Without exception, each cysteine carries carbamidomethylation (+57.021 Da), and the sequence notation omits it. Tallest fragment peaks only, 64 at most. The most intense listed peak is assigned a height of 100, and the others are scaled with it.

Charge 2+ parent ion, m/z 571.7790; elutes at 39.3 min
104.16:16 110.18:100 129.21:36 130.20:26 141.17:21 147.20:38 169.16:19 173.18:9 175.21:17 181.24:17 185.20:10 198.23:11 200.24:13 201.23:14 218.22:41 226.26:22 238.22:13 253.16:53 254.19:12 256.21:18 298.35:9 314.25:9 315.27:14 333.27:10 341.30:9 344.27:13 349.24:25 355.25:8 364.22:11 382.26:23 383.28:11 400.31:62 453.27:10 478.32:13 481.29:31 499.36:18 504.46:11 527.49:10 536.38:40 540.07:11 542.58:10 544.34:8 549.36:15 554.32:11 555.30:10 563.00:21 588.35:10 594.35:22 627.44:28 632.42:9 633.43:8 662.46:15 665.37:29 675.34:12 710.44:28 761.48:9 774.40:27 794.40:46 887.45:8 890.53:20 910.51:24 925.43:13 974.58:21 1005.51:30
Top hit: HDEVIAEMAK
Probability correct: 0.99
Modified residues: none | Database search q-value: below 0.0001 | Residues the ladder does not order: none
Peak assignments:
104.16  imm(M)
129.21  y(1)-H2O
147.20  y(1)
200.24  y(2)-H2O
201.23  y(2)-NH3
218.22  y(2)
253.16  b(2)
349.24  y(3)
364.22  b(3)-H2O
382.26  b(3)
453.27  a(4)
478.32  y(4)
481.29  b(4)
549.36  y(5)
563.00  precursor-H2O 2+
594.35  b(5)
662.46  y(6)
665.37  b(6)
761.48  y(7)
794.40  b(7)
890.53  y(8)
925.43  b(8)
1005.51  y(9)

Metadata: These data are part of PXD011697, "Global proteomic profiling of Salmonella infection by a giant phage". Sample from Salmonella phage SPN3US. The sample: material: cells; medium: M9CA medium with glucose. Digestion enzyme: trypsin. Acquisition instrument: Orbitrap Fusion Lumos. Expect fragment mass errors of up to 0.5 m/z.